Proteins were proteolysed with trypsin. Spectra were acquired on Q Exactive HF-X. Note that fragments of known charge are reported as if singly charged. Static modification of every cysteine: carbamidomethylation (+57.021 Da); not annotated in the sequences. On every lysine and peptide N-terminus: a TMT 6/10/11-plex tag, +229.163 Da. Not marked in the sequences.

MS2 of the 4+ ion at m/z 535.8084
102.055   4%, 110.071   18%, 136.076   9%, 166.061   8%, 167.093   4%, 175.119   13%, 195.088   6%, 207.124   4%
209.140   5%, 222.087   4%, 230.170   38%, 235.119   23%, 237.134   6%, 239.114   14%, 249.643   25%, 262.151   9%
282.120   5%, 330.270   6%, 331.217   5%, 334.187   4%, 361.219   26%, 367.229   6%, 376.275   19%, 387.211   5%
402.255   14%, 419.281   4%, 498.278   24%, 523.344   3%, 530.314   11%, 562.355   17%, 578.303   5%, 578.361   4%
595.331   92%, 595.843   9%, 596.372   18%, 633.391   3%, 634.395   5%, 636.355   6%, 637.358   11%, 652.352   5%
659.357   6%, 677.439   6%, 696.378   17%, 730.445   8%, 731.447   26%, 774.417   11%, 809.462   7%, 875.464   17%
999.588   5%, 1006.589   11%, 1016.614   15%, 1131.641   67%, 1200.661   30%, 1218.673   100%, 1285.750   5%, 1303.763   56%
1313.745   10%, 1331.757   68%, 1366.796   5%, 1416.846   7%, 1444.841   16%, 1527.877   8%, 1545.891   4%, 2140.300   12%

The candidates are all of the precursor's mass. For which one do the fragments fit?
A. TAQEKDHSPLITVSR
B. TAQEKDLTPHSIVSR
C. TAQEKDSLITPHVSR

Choose C, TAQEKDSLITPHVSR. Number of matched b and y ions: 9 for A, 9 for B and 18 for C.

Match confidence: 99%
Fragment annotation: imm E at 102.055, imm H at 110.071, y1 at 175.119, internal PH-CO at 207.124, internal HV-CO at 209.140, intact tag at 230.170, internal PH at 235.119, internal HV at 237.134, y4^2 at 249.643, y2 at 262.151, b1 at 331.217, internal PHV at 334.187, y3 at 361.219, b2 at 402.255, y4 at 498.278, b3 at 530.314, y5-NH3 at 578.303, y5 at 595.331, b4 at 659.357, y6 at 696.378, y7 at 809.462, b5-NH3 at 999.588, b5 at 1016.614, b6 at 1131.641, b7-H2O at 1200.661, b7 at 1218.673, a8 at 1303.763, b8-H2O at 1313.745, b8 at 1331.757, a9 at 1416.846, b9 at 1444.841, b10-H2O at 1527.877, b10 at 1545.891